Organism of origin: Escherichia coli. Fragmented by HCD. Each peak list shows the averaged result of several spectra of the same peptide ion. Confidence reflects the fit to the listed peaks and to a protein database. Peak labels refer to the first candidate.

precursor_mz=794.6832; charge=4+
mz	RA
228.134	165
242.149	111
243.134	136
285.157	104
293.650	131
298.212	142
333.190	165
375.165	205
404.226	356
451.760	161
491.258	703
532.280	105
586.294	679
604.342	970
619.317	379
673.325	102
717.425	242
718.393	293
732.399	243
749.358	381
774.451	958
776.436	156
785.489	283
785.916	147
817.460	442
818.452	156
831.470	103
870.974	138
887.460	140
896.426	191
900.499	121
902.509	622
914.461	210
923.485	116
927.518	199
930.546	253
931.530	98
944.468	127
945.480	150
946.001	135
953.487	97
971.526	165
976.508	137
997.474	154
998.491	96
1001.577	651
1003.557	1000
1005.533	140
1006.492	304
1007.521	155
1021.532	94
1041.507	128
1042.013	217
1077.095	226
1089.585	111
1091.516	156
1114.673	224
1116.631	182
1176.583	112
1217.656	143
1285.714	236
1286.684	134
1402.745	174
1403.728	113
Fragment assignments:
| m/z | ion |
|---|---|
| 333.19 | y3 |
| 404.23 | y4 |
| 491.26 | y5 |
| 604.34 | y6 |
| 717.43 | y7 |
| 774.45 | y8 |
| 902.51 | y9 |
| 451.76 | y9^2 |
| 1003.56 | y10 |
| 1116.63 | y11 |
| 1402.75 | y14 |
| 946.00 | y18^2 |
| 619.32 | b6 |
| 718.39 | b7 |
| 817.46 | b8 |
| 930.55 | b9 |
| 1001.58 | b10 |
| 1114.67 | b11 |
| 1285.71 | b13 |
| 887.46 | b17^2 |
| 1286.68 | b25^2 |
| 971.53 | b19-17^2 |
| 1021.53 | b20-18^2 |
| 242.15 | int(AIG) |
| 285.16 | int(IGN) |
| 298.21 | int(LAI) |
| 375.17 | int(NPY) |
| 818.45 | b8 13C |
| 1403.73 | y14 13C |
Potential peptides:
- VPHIGDVVLAIGNPYN[Deamidated]LGQTITQGIISATGR	leaning
- VPHIGDVVLAIGN[Deamidated]PYNLGQTITQGIISATGR	doubtful
Taxon: Escherichia coli